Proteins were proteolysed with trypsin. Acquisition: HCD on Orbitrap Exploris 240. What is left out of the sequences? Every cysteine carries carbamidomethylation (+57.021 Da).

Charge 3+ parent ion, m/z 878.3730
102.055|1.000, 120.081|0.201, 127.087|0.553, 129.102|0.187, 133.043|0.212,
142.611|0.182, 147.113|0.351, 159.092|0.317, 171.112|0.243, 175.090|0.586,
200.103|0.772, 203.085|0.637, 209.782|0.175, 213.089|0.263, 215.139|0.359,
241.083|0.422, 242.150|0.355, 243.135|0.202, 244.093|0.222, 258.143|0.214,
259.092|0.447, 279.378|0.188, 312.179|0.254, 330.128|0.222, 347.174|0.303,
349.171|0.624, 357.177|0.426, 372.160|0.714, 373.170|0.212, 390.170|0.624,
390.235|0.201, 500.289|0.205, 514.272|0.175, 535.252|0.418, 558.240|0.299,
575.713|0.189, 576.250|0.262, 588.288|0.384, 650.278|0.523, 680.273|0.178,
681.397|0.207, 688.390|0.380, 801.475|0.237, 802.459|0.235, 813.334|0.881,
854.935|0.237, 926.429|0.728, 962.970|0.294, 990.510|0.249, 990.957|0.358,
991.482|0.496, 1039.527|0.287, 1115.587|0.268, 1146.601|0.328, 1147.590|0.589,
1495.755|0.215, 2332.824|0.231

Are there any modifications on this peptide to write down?
Yes, it bears oxidation on M3.

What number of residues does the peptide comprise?
Peptide length = 20 residues.

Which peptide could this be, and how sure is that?
EIM(ox)WINDCEEEELLYDWSDK
Estimated confidence: confident, 99%

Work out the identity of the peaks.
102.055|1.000 a1, 120.081|0.201 unassigned, 127.087|0.553 unassigned, 129.102|0.187 y1-H2O, 133.043|0.212 imm. C(cam),
142.611|0.182 unassigned, 147.113|0.351 y1, 159.092|0.317 imm. W, 171.112|0.243 unassigned, 175.090|0.586 y3++,
200.103|0.772 unassigned, 203.085|0.637 unassigned, 209.782|0.175 unassigned, 213.089|0.263 unassigned, 215.139|0.359 a2,
241.083|0.422 unassigned, 242.150|0.355 unassigned, 243.135|0.202 b2, 244.093|0.222 unassigned, 258.143|0.214 unassigned,
259.092|0.447 unassigned, 279.378|0.188 unassigned, 312.179|0.254 unassigned, 330.128|0.222 unassigned, 347.174|0.303 unassigned,
349.171|0.624 y3, 357.177|0.426 unassigned, 372.160|0.714 b3-H2O, 373.170|0.212 unassigned, 390.170|0.624 b3,
390.235|0.201 unassigned, 500.289|0.205 unassigned, 514.272|0.175 unassigned, 535.252|0.418 y4, 558.240|0.299 b4-H2O,
575.713|0.189 unassigned, 576.250|0.262 b4, 588.288|0.384 unassigned, 650.278|0.523 y5, 680.273|0.178 unassigned,
681.397|0.207 unassigned, 688.390|0.380 unassigned, 801.475|0.237 unassigned, 802.459|0.235 unassigned, 813.334|0.881 unassigned,
854.935|0.237 unassigned, 926.429|0.728 y7, 962.970|0.294 unassigned, 990.510|0.249 unassigned, 990.957|0.358 unassigned,
991.482|0.496 unassigned, 1039.527|0.287 unassigned, 1115.587|0.268 unassigned, 1146.601|0.328 unassigned, 1147.590|0.589 unassigned,
1495.755|0.215 unassigned, 2332.824|0.231 unassigned

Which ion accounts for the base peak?
m/z 102.055 is a1: the first residue (E), charge 1+, minus CO.

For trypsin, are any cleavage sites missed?
No missed cleavages.

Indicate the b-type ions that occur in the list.
b2, b3 and b4.

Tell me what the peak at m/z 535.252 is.
m/z 535.252: y4, the last 4 residues (WSDK), charge 1+.